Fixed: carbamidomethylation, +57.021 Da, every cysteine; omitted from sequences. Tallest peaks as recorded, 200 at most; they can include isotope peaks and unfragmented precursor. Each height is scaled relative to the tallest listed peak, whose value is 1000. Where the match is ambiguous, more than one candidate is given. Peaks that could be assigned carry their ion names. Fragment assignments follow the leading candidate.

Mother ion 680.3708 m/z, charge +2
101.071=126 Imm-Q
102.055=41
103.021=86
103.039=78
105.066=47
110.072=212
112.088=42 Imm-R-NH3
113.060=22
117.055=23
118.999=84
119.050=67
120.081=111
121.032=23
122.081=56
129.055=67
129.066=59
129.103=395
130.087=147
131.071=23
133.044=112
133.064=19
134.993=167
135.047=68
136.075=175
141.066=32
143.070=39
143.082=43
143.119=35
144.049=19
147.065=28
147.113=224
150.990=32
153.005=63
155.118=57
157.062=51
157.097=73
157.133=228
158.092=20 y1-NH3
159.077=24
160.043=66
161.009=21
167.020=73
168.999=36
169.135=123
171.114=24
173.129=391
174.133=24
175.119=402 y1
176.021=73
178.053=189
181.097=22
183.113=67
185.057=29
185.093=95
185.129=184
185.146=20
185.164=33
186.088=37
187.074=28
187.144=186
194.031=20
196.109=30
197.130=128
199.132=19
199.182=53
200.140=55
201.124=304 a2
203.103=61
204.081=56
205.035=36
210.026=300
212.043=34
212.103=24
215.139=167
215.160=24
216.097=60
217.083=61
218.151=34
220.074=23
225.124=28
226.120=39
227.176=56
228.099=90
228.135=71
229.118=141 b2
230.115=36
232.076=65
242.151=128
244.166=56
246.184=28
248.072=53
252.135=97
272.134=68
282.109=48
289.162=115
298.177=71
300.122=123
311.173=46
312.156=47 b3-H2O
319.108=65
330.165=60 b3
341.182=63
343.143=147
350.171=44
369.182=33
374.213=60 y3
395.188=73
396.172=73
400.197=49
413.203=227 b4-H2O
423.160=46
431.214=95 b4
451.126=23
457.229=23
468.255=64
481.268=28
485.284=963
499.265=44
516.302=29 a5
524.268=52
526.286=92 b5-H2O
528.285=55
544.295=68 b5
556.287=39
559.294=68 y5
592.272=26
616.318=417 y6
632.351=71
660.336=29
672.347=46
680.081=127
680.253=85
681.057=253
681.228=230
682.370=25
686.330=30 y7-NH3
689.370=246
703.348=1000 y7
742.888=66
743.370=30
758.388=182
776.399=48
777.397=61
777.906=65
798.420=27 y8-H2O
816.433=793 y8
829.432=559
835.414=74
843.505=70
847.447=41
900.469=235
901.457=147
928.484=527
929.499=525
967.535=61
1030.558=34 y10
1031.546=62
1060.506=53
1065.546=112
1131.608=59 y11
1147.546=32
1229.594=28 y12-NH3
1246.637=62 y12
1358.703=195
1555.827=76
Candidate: IDTTLLSGGQAQR
Match probability: 0.90
PTMs: none
Formula: C56H98N18O21
Calculated monoisotopic mass: 1358.7154 Da
Backbone bonds with an ion: 10 of 12
Source protein: Alpha-factor-transporting ATPase (STE6, P12866)
Protein positions: 1185-1197
Organism: Saccharomyces cerevisiae
Observed mass: 1358.727 Da

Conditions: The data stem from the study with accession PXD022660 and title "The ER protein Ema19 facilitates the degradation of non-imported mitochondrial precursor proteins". Species listed for the study: Chlamydomonas reinhardtii and Saccharomyces cerevisiae. Yeast grown in full glucose medium, glass-bead lysis, GFP-Trap pull-down, on-bead trypsin digest, C18 stage tips; 30 cm C18 column, 90 min gradient, Q Exactive HF, data-dependent top15 HCD. The peptides result from digestion with trypsin. Instrument | Q Exactive HF. Charge deconvolution was applied to those fragments whose charge was readable.